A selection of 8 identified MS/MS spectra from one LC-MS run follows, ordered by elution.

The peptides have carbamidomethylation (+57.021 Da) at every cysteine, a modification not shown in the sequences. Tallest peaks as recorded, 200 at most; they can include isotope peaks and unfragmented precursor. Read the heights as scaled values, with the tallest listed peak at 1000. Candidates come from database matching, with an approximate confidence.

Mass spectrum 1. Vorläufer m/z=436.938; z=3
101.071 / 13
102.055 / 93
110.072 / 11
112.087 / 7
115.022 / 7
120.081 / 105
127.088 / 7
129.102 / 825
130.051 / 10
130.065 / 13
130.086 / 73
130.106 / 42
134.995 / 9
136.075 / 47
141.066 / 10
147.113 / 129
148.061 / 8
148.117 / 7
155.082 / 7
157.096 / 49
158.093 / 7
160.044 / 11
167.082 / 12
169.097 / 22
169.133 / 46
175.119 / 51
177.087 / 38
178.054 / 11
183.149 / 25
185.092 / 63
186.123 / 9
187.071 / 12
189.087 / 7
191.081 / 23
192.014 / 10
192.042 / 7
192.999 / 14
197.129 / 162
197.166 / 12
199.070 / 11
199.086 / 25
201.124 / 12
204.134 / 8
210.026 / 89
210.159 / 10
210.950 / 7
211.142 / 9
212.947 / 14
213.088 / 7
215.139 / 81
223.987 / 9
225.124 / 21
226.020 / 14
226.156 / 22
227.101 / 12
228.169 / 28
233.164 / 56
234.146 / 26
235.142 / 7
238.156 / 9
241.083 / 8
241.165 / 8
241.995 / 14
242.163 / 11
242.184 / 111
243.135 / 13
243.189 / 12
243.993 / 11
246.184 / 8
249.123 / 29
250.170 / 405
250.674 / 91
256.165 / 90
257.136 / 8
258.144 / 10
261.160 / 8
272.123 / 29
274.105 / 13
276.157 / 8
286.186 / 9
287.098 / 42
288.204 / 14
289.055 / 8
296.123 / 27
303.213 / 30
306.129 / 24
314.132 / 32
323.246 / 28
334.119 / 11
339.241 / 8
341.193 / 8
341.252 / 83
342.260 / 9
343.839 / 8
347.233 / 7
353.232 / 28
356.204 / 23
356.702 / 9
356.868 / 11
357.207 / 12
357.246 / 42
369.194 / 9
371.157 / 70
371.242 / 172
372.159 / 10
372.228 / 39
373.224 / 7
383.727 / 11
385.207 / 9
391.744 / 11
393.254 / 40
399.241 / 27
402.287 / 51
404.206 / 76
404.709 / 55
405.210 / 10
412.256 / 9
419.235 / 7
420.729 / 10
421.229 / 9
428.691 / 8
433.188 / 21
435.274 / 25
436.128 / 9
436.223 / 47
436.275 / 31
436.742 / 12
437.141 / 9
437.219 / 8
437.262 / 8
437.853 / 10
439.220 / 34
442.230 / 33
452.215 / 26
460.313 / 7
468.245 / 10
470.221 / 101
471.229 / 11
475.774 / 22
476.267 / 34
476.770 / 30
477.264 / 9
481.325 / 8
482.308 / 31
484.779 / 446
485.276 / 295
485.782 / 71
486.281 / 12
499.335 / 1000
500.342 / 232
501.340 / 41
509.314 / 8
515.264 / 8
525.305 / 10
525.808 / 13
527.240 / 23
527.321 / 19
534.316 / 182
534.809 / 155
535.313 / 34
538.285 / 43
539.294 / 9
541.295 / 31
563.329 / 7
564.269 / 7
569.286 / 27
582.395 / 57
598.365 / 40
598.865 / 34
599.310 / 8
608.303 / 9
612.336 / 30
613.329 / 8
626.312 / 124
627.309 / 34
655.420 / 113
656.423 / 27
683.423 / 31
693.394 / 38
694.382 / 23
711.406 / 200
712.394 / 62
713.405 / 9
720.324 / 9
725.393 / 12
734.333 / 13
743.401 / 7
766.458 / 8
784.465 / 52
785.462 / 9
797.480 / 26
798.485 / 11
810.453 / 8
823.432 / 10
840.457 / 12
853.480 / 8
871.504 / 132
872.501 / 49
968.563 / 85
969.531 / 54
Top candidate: IKVPSEGVPVRK
Probability: 99%
What each peak is: 102.055 [Imm-E], 112.087 [Imm-R-NH3], 129.102 [y1-H2O], 130.086 [y1-NH3], 147.113 [y1], 148.117 [y1+i], 157.096 [internal GV], 167.082 [internal PS-H2O], 169.133 [internal VP-CO], 185.092 [internal PS], 187.071 [internal EG], 197.129 [internal VP], 211.142 [b4-NH3^2], 228.169 [internal KV], 242.184 [b2], 243.189 [b2+i], 250.170 [y4^2], 250.674 [y4^2+i], 274.105 [internal SEG], 286.186 [y2-NH3], 296.123 [internal PSE-H2O], 303.213 [y2], 314.132 [internal PSE], 323.246 [b3-H2O], 341.252 [b3], 353.232 [internal PVR], 356.204 [b7^2], 356.702 [b7^2+i], 371.157 [internal PSEG], 372.159 [internal PSEG+i], 383.727 [y7-H2O^2], 399.241 [y11^3], 402.287 [y3], 412.256 [internal KVPS], 470.221 [internal PSEGV], 475.774 [y9-H2O^2], 476.267 [y9-NH3^2], 476.770 [y9-NH3^2+i], 481.325 [y4-H2O], 482.308 [y4-NH3], 484.779 [y9^2], 499.335 [y4], 500.342 [y4+i], 501.340 [y4+2i], 525.305 [y10-H2O^2], 525.808 [y10-NH3^2], 534.316 [y10^2], 598.365 [y11^2], 598.865 [y11^2+i], 655.420 [y6], 656.423 [y6+i], 693.394 [b7-H2O], 694.382 [b7-NH3], 711.406 [b7], 766.458 [y7-H2O], 784.465 [y7], 785.462 [y7+i], 853.480 [y8-H2O], 871.504 [y8], 872.501 [y8+i], 968.563 [y9]

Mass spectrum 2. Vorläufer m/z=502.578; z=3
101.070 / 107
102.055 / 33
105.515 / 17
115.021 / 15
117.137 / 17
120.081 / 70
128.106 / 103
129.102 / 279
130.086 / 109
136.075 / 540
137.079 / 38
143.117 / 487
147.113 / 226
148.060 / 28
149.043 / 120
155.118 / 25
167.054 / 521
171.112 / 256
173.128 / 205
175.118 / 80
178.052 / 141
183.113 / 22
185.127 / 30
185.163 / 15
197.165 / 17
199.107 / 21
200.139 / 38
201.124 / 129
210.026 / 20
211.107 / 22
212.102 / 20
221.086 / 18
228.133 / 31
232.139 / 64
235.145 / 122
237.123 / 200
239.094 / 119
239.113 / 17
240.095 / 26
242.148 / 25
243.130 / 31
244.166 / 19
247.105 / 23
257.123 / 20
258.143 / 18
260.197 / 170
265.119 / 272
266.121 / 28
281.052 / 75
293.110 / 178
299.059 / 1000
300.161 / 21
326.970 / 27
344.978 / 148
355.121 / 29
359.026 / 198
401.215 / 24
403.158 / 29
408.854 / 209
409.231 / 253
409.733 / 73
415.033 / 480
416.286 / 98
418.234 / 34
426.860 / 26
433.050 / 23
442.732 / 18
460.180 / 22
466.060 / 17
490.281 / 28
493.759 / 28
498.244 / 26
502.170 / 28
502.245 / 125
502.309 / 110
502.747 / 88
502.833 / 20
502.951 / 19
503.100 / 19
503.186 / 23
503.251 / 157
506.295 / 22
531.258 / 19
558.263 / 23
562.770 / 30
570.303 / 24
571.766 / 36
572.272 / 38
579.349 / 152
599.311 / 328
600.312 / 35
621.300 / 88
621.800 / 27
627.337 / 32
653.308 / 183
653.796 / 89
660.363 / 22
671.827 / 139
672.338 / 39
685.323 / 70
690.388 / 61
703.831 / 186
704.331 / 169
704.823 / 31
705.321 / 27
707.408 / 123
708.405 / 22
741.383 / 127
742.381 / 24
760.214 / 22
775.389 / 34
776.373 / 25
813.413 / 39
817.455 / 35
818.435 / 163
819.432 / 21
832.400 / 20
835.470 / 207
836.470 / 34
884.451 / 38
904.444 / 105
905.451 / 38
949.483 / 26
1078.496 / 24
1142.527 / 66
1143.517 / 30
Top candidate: VTYEEAKDYM[Oxidation]LK
Probability: 99%
What each peak is: 102.055 [Imm-E], 129.102 [y1-H2O], 130.086 [y1-NH3], 136.075 [Imm-Y], 137.079 [Imm-Y+i], 147.113 [y1], 173.128 [a2], 183.113 [b2-H2O], 201.124 [b2], 260.197 [y2], 442.732 [y7^2], 498.244 [y8-H2O^2], 506.295 [y4-CH4SO], 562.770 [y9-H2O^2], 570.303 [y4], 571.766 [y9^2], 572.272 [y9^2+i], 653.308 [y10^2], 671.827 [y11-CH4SO^2], 685.323 [y5], 703.831 [y11^2], 704.331 [y11^2+i], 813.413 [y6], 884.451 [y7], 1142.527 [y9]

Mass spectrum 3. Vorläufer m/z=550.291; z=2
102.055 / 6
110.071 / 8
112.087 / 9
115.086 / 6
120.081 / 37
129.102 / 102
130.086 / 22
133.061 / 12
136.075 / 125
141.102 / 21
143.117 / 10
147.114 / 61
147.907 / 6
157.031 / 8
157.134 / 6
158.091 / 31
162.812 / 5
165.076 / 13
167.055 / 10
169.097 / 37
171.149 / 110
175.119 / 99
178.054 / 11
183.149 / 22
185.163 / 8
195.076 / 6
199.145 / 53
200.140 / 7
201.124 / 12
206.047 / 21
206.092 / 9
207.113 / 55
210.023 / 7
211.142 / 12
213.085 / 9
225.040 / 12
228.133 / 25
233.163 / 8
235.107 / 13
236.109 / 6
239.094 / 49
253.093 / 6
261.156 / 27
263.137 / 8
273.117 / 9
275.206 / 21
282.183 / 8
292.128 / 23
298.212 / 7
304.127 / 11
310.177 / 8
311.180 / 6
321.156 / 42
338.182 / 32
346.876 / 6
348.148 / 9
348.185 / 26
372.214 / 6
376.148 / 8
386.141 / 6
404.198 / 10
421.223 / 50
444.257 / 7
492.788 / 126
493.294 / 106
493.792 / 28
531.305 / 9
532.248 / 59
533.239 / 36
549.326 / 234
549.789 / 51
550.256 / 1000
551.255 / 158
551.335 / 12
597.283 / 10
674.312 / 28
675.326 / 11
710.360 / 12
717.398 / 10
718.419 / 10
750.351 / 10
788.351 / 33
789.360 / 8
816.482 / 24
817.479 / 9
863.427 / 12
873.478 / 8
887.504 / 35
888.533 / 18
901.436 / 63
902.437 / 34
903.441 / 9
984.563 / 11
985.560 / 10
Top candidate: VVINYYSNK
Probability: 99%
What each peak is: 129.102 [y1-H2O], 130.086 [y1-NH3], 136.075 [Imm-Y], 147.114 [y1], 171.149 [a2], 199.145 [b2], 261.156 [y2], 348.185 [y3], 674.312 [y5], 788.351 [y6], 789.360 [y6+i], 901.436 [y7], 902.437 [y7+i], 903.441 [y7+2i]

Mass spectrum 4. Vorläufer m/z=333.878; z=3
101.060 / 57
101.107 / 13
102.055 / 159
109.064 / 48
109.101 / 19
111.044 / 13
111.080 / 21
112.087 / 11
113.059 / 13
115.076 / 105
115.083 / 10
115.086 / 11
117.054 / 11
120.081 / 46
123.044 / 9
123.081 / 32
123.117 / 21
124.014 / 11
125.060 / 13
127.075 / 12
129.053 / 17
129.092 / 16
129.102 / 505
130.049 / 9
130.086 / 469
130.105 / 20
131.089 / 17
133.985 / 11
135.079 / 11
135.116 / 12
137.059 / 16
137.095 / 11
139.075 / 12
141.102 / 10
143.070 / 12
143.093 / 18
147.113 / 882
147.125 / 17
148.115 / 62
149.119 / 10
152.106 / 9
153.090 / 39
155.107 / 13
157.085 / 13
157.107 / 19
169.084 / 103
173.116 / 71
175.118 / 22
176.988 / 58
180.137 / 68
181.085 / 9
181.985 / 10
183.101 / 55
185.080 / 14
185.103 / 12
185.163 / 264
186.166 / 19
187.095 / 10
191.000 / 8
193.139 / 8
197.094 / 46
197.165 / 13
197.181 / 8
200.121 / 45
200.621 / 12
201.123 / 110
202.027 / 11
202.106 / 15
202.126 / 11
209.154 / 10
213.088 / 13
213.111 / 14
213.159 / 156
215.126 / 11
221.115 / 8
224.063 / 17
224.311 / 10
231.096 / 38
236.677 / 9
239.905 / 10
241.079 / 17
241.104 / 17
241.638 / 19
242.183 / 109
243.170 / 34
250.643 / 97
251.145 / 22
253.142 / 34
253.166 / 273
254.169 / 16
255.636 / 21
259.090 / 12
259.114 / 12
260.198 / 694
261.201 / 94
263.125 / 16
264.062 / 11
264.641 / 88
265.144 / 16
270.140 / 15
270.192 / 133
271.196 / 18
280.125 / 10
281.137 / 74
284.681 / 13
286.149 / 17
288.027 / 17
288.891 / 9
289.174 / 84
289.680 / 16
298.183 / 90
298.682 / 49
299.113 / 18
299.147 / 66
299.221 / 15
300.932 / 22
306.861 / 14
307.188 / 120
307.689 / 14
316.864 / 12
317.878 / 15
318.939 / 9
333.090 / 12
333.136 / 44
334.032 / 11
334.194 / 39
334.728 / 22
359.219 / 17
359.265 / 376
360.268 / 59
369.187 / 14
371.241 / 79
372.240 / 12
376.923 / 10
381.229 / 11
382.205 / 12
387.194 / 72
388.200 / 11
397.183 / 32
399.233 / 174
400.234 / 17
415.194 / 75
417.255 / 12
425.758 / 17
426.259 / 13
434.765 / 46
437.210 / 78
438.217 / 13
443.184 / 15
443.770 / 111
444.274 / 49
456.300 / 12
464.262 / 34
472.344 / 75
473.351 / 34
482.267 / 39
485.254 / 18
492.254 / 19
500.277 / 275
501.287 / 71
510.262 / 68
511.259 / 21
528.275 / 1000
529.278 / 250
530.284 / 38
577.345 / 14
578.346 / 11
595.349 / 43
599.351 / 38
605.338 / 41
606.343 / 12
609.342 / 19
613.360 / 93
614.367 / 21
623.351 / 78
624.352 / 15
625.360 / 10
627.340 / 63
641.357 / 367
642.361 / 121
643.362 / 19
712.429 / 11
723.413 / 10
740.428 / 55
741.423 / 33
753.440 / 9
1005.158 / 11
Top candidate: LREELVLK
Probability: 99%
What each peak is: 101.107 [Imm-K], 102.055 [Imm-E], 112.087 [Imm-R-NH3], 129.102 [y1-H2O], 130.086 [y1-NH3], 130.105 [y1-H2O+i], 131.089 [y1-NH3+i], 147.113 [y1], 148.115 [y1+i], 149.119 [y1+2i], 180.137 [y3^2], 185.163 [internal LV-CO], 186.166 [internal LV-CO+i], 200.121 [b3^2], 200.621 [b3^2+i], 213.159 [internal LV], 231.096 [internal EE-CO], 236.677 [y4^2], 241.079 [internal EE-H2O], 243.170 [y2-NH3], 253.166 [b2-NH3], 254.169 [b2-NH3+i], 255.636 [b4-H2O^2], 259.090 [internal EE], 260.198 [y2], 261.201 [y2+i], 264.641 [b4^2], 265.144 [b4^2+i], 270.192 [b2], 271.196 [b2+i], 286.149 [internal RE], 359.265 [y3], 360.268 [y3+i], 371.241 [a3], 372.240 [a3+i], 381.229 [b3-H2O], 382.205 [b3-NH3], 397.183 [internal REE-H2O], 399.233 [b3], 400.234 [b3+i], 415.194 [internal REE], 434.765 [y7-H2O^2], 443.770 [y7^2], 444.274 [y7^2+i], 472.344 [y4], 473.351 [y4+i], 510.262 [b4-H2O], 528.275 [b4], 529.278 [b4+i], 530.284 [b4+2i], 623.351 [b5-H2O], 624.352 [b5-H2O+i], 625.360 [b5-H2O+2i], 641.357 [b5], 642.361 [b5+i], 643.362 [b5+2i], 712.429 [y6-H2O], 723.413 [b6-NH3], 740.428 [b6]

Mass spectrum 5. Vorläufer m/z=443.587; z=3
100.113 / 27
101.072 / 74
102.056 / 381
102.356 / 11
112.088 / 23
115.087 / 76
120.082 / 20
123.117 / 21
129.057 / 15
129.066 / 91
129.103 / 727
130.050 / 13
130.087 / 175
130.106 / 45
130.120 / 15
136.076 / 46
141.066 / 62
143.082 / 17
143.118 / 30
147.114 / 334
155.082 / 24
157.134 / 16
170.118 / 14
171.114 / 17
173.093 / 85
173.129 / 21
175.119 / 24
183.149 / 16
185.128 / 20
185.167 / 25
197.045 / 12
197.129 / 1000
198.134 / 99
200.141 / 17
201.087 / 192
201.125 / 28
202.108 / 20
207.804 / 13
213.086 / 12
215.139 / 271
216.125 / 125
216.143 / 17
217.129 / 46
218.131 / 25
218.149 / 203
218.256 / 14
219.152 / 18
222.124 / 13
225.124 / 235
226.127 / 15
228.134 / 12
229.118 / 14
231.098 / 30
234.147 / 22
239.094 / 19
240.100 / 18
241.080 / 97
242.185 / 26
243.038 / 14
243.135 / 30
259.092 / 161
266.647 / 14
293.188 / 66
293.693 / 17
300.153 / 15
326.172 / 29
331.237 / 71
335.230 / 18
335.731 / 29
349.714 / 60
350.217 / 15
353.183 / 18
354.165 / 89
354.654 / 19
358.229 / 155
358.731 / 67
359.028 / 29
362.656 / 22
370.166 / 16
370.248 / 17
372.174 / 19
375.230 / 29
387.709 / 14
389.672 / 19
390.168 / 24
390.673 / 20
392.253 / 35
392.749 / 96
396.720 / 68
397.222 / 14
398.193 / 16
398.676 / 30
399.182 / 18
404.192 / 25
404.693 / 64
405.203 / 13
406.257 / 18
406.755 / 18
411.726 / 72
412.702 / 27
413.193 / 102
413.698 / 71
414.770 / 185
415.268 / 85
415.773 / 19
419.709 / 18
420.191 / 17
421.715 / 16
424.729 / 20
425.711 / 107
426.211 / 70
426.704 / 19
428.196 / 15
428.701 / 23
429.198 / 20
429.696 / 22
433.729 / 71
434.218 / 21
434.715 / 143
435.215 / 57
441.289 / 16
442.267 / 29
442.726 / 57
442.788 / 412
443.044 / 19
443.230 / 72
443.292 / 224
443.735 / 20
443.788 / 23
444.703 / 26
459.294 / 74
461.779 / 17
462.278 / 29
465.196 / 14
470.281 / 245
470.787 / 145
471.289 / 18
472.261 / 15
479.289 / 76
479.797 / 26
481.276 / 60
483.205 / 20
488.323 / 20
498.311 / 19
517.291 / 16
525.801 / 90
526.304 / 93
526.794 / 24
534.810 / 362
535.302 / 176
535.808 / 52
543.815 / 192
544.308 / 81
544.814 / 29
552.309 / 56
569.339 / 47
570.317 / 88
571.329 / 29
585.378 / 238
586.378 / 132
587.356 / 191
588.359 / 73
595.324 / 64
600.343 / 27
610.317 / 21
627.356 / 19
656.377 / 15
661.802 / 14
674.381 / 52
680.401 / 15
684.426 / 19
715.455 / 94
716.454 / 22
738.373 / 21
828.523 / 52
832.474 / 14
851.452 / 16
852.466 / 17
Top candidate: ELEELKQQLAK
Probability: 99%
What each peak is: 101.072 [Imm-Q], 102.056 [a1], 129.103 [y1-H2O], 130.087 [y1-NH3], 130.106 [y1-H2O+i], 147.114 [y1], 157.134 [internal LA-CO], 185.128 [internal LA], 200.141 [y2-H2O], 201.125 [y2-NH3], 215.139 [a2], 216.143 [a2+i], 218.149 [y2], 219.152 [y2+i], 225.124 [b2-H2O], 226.127 [b2-H2O+i], 231.098 [internal EE-CO], 242.185 [internal LK], 243.135 [b2], 259.092 [internal EE], 331.237 [y3], 349.714 [y6-NH3^2], 350.217 [y6-NH3^2+i], 354.165 [b3-H2O], 358.229 [y6^2], 358.731 [y6^2+i], 370.248 [internal LKQ], 372.174 [b3], 406.257 [y7-NH3^2], 406.755 [y7-NH3^2+i], 414.770 [y7^2], 415.268 [y7^2+i], 415.773 [y7^2+2i], 459.294 [y4], 470.281 [y8-H2O^2], 470.787 [y8-H2O^2+i], 471.289 [y8-H2O^2+2i], 479.289 [y8^2], 483.205 [b4-H2O], 534.810 [y9-H2O^2], 535.302 [y9-NH3^2], 535.808 [y9-NH3^2+i], 543.815 [y9^2], 570.317 [y5-NH3], 587.356 [y5], 588.359 [y5+i], 715.455 [y6], 716.454 [y6+i], 828.523 [y7], 852.466 [b7-H2O]

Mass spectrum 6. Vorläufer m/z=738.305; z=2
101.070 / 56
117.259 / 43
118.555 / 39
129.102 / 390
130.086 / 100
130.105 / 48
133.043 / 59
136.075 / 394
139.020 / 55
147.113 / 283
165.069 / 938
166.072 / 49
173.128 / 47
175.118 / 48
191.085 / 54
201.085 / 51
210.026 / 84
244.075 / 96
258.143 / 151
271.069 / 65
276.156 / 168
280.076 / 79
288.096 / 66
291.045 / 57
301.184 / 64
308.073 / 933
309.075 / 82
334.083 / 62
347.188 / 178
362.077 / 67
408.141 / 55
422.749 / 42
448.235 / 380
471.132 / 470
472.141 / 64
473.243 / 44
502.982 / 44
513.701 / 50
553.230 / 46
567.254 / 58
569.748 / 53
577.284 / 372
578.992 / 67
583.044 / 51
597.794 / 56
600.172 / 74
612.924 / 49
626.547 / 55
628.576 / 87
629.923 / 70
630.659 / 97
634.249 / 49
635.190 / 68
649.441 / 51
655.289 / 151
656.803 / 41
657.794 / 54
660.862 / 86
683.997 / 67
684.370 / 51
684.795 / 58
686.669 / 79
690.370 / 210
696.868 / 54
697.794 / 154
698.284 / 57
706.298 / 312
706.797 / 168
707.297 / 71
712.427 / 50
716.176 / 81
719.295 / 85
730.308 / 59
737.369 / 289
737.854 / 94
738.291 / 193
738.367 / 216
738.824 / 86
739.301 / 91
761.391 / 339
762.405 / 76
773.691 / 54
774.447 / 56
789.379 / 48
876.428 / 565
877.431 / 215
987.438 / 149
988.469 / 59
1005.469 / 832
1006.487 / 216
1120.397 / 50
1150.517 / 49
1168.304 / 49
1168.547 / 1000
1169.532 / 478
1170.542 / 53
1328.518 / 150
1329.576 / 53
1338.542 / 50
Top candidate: M[Oxidation]CYEDALETAEK
Probability: 99%
What each peak is: 129.102 [y1-H2O], 130.086 [y1-NH3], 130.105 [y1-H2O+i], 133.043 [Imm-C(cam)], 136.075 [Imm-Y], 147.113 [y1], 201.085 [internal AE], 244.075 [b2-CH4SO], 258.143 [y2-H2O], 276.156 [y2], 280.076 [a2], 308.073 [b2], 309.075 [b2+i], 347.188 [y3], 408.141 [internal YED], 448.235 [y4], 471.132 [b3], 577.284 [y5], 600.172 [b4], 690.370 [y6], 761.391 [y7], 876.428 [y8], 877.431 [y8+i], 1005.469 [y9], 1150.517 [y10-H2O], 1168.547 [y10]

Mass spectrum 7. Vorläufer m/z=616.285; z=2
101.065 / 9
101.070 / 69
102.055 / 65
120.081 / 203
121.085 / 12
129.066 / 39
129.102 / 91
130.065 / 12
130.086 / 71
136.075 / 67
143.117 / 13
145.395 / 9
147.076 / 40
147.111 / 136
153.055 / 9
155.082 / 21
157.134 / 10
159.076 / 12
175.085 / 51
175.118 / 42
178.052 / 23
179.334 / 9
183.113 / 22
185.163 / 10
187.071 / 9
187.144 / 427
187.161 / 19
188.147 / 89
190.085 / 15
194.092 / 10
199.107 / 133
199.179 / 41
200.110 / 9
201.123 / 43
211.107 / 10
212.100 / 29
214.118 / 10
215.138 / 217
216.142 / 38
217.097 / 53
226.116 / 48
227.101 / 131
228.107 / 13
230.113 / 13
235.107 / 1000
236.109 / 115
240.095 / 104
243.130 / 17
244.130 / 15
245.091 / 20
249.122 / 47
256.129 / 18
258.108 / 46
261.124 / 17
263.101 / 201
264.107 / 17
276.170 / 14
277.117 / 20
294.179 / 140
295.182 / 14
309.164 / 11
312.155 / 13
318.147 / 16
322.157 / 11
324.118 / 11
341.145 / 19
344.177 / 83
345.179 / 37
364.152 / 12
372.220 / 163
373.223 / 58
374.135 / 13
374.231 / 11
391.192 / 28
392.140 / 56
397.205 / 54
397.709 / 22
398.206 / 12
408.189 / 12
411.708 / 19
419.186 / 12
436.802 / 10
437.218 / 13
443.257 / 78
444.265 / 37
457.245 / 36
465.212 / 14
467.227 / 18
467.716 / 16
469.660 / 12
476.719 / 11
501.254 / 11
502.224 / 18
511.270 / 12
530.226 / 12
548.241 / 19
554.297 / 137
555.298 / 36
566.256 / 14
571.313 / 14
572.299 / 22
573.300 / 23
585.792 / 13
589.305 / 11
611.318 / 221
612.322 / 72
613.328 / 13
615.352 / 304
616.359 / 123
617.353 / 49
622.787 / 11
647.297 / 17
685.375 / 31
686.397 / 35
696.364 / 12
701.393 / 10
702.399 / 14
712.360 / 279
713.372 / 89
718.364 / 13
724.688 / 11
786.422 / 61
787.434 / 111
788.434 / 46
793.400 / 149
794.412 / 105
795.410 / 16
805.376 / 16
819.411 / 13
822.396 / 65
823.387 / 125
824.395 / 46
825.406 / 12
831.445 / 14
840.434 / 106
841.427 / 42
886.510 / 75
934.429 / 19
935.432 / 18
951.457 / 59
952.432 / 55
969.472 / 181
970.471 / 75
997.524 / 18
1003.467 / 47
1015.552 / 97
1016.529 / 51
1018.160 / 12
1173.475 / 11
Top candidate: DFEQTGPYFK
Probability: 99%
What each peak is: 101.070 [Imm-Q], 102.055 [Imm-E], 120.081 [Imm-F], 121.085 [Imm-F+i], 129.102 [y1-H2O], 130.086 [y1-NH3], 136.075 [Imm-Y], 147.111 [y1], 155.082 [internal GP], 159.076 [internal TG], 230.113 [internal QT], 235.107 [a2], 236.109 [a2+i], 240.095 [internal EQ-H2O], 245.091 [b2-H2O], 249.122 [internal FE-CO], 256.129 [internal TGP], 258.108 [internal EQ], 261.124 [internal PY], 263.101 [b2], 276.170 [y2-H2O], 277.117 [internal FE], 294.179 [y2], 295.182 [y2+i], 364.152 [a3], 374.135 [b3-H2O], 392.140 [b3], 408.189 [internal PYF], 411.708 [y7-H2O^2], 457.245 [y3], 465.212 [internal GPYF], 476.719 [y8-NH3^2], 554.297 [y4], 555.298 [y4+i], 611.318 [y5], 612.322 [y5+i], 613.328 [y5+2i], 712.360 [y6], 822.396 [y7-H2O], 823.387 [y7-NH3], 824.395 [y7-NH3+i], 840.434 [y7], 951.457 [y8-H2O], 952.432 [y8-NH3], 969.472 [y8], 970.471 [y8+i]

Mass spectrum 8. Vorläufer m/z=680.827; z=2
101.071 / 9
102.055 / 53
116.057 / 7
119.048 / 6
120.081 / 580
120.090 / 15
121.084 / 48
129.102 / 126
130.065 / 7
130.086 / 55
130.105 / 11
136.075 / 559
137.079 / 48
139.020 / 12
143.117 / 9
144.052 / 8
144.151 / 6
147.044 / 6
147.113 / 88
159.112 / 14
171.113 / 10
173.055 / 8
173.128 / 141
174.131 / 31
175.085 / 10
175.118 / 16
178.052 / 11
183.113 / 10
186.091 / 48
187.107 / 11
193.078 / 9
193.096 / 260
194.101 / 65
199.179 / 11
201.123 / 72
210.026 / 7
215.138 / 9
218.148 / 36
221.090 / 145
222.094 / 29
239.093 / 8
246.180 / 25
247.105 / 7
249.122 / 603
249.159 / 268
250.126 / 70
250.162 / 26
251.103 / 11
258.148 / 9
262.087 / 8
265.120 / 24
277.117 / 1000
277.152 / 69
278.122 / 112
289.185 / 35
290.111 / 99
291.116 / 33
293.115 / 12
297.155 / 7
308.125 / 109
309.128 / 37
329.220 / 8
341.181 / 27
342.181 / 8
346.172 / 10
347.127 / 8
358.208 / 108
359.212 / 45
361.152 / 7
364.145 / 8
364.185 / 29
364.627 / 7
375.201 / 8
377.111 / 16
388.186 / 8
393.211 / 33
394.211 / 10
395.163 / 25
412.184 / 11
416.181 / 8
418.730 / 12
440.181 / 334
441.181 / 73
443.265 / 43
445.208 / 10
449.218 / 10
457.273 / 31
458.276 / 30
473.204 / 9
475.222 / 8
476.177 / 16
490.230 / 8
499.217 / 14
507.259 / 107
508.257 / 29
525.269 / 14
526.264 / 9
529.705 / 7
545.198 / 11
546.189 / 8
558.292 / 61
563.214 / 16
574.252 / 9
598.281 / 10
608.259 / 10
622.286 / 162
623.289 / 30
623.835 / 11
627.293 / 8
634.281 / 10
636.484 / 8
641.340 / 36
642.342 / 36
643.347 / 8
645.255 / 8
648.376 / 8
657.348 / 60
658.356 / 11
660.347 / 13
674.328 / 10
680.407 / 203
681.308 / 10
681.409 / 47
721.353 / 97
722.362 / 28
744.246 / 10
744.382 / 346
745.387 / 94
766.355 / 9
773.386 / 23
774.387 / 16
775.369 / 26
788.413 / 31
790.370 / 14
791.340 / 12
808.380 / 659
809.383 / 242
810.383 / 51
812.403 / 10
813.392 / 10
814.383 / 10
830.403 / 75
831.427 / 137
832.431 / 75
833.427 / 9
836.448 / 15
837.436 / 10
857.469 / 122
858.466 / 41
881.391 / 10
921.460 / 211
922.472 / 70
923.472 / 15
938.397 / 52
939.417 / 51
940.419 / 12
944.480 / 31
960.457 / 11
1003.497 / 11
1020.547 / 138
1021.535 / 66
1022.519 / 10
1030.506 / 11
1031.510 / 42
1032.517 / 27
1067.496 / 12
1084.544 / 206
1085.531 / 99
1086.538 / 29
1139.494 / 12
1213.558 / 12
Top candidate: FEYISVDNM[Oxidation]VK
Probability: 99%
What each peak is: 102.055 [Imm-E], 120.081 [Imm-F], 121.084 [Imm-F+i], 129.102 [y1-H2O], 130.086 [y1-NH3], 130.105 [y1-H2O+i], 136.075 [Imm-Y], 137.079 [Imm-Y+i], 147.113 [y1], 159.112 [internal SV-CO], 173.128 [internal IS-CO], 174.131 [internal IS-CO+i], 183.113 [internal IS-H2O], 187.107 [internal SV], 201.123 [internal IS], 246.180 [y2], 249.122 [a2], 249.159 [internal YI-CO], 250.126 [a2+i], 250.162 [internal YI-CO+i], 262.087 [internal NM[Oxidation]], 277.117 [b2], 277.152 [internal YI], 278.122 [b2+i], 329.220 [y3-CH4SO], 346.172 [internal YIS-H2O], 361.152 [internal NM[Oxidation]V], 364.185 [internal YIS], 377.111 [internal DNM[Oxidation]], 393.211 [y3], 394.211 [y3+i], 412.184 [a3], 440.181 [b3], 441.181 [b3+i], 476.177 [internal VDNM[Oxidation]], 490.230 [y4-NH3], 507.259 [y4], 598.281 [y10-H2O^2], 622.286 [y5], 623.289 [y5+i], 721.353 [y6], 722.362 [y6+i], 744.382 [y7-CH4SO], 745.387 [y7-CH4SO+i], 790.370 [y7-H2O], 808.380 [y7], 809.383 [y7+i], 810.383 [y7+2i], 857.469 [y8-CH4SO], 858.466 [y8-CH4SO+i], 921.460 [y8], 1067.496 [y9-NH3], 1084.544 [y9], 1213.558 [y10]

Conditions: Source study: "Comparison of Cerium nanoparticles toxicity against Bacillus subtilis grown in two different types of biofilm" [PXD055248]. The biological material was derived from Bacillus subtilis. Sample conditions: strain: NCIB3610. Digest: trypsin. For these measurements the instrument was Q Exactive.